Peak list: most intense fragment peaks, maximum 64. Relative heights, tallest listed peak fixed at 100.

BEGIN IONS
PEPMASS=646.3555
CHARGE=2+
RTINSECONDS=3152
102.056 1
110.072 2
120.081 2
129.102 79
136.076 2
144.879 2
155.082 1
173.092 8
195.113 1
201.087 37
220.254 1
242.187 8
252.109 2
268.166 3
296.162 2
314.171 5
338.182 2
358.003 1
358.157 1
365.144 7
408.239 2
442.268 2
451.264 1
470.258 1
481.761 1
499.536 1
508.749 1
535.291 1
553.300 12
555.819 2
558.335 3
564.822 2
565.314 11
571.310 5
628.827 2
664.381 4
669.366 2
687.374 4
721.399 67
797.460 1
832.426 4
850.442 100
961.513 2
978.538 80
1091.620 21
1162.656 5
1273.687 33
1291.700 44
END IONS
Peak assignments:
- y2, 338.182
- y3, 451.264
- y4, 565.314
- y5, 664.381
- y6, 721.399
- y7, 850.442
- y8, 978.538
- y9, 1091.620
- y10, 1162.656
- b2, 201.087
- b3, 314.171
- b4, 442.268
- b5, 571.310
- b10^2, 555.819
- y7-H2O, 832.426
- y8-NH3, 961.513
- b3-H2O, 296.162
- b5-H2O, 553.300
- a1, 102.056
- a2, 173.092
- precursor, 1291.700
- int(IK), 242.187
- imm. Y, 136.076
Ranking:
#1 EAIKEGVNIRY: 99%
Mods: none
Elemental formula: C57H94N16O18
Calculated monoisotopic mass: 1290.6932 Da
Intensity explained: 73%
Cleavages seen: 10 of 10
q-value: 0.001
From protein: Nuclear pore complex protein Nup133 (NUP133, Q8WUM0)
Protein's organism: Homo sapiens
Neutral mass: 1290.696 Da
Order taken from the database: none

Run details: The specimen is from Homo sapiens. Sample details: extract: MHC class I immunoprecipitated peptides. There was no protease digestion in this experiment. Acquired on orbitrap.